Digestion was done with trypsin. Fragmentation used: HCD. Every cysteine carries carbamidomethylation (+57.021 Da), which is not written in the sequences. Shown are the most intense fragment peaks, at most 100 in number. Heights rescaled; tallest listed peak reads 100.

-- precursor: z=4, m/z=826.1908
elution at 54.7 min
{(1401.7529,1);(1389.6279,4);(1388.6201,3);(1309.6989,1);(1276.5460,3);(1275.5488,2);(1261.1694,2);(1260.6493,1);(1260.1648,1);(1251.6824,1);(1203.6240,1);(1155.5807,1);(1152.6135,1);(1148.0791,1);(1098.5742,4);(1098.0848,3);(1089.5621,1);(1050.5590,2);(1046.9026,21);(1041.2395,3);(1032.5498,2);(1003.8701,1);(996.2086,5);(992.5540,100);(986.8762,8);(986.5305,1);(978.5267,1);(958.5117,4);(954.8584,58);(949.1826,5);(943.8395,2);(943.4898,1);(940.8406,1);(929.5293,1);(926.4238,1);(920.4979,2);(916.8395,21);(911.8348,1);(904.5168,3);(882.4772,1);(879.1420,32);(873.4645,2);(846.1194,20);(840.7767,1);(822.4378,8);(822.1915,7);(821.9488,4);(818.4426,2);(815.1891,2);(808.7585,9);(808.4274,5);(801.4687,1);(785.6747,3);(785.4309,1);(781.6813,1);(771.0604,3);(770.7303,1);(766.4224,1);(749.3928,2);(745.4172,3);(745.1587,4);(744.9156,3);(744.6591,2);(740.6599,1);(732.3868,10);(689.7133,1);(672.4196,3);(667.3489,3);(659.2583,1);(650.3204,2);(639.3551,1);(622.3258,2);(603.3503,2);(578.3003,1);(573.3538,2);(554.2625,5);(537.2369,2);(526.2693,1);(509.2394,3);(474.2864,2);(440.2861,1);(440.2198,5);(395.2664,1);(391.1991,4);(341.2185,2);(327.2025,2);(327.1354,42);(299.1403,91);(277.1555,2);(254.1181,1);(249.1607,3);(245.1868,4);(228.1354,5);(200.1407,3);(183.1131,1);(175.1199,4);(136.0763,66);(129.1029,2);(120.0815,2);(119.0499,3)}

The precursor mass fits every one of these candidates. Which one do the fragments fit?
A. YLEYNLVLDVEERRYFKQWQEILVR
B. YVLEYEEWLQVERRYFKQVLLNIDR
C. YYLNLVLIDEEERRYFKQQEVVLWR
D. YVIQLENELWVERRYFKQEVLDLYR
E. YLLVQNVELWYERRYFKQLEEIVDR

YYLNLVLIDEEERRYFKQQEVVLWR (C). b and y ions matched: 4 for A, 3 for B, 25 for C, 2 for D and 4 for E.

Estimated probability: 0.99
Peaks accounted for:
y23^3+	992.5540
a2	299.1403
immonium Y	136.0763
y22^3+	954.8584
b2	327.1354
y20^3+	879.1420
y24^3+	1046.9026
y21^3+	916.8395
y19^3+	846.1194
y16^3+	732.3868
y18^3+ isotope	808.7585
internal LN	228.1354
b4	554.2625
b3	440.2198
y18^3+	808.4274
y1	175.1199
internal YLN	391.1991
prec-NH3^4+	821.9488
internal YL-CO	249.1607
y13^2+	904.5168
b5	667.3489
y17^3+ isotope	771.0604
y23^4+ isotope	744.9156
y5	672.4196
y16^2+	1098.0848
internal LN-CO	200.1407
y24^4+ isotope	785.6747
b4-NH3	537.2369
internal LNL	341.2185
y23^4+	744.6591
b5-NH3	650.3204
y13^3+	603.3503
internal YL	277.1555
y3	474.2864
internal NLV	327.2025
b6-NH3	749.3928
y4	573.3538
immonium F	120.0815
a5	639.3551
y16-NH3^2+	1089.5621
y19-NH3^2+	1260.1648
y6	801.4687
y7	929.5293
b22^3+	943.4898
a4	526.2693
y18-NH3^2+	1203.6240
internal LNLV	440.2861
y17^3+	770.7303
y24^4+	785.4309
y17^2+	1155.5807
y20-NH3^2+	1309.6989
b6	766.4224